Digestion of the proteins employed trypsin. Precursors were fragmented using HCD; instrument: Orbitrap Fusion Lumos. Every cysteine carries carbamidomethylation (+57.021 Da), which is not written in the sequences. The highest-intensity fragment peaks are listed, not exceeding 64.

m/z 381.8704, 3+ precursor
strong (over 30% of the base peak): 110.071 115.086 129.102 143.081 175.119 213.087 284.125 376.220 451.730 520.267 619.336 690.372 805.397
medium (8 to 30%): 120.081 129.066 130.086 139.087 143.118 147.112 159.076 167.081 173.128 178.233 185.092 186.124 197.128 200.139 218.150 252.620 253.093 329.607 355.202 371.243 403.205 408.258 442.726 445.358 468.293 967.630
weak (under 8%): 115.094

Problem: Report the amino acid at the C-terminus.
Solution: The residue is arginine (R).

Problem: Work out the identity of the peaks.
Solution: 520.267: y4, 451.730: y8++, 805.397: y7, 690.372: y6, 284.125: internal PDA, 213.087: internal PD, 175.119: y1, 619.336: y5, 115.086: a2, 143.081: b2, 185.092: internal PD-CO, 197.128: internal VP, 403.205: y7++, 442.726: y8-H2O++, 186.124: internal GK

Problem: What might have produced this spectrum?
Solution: AAVPDAVGKCR
Confidence: 0.99
Competing matches: -

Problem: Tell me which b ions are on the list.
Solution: b2.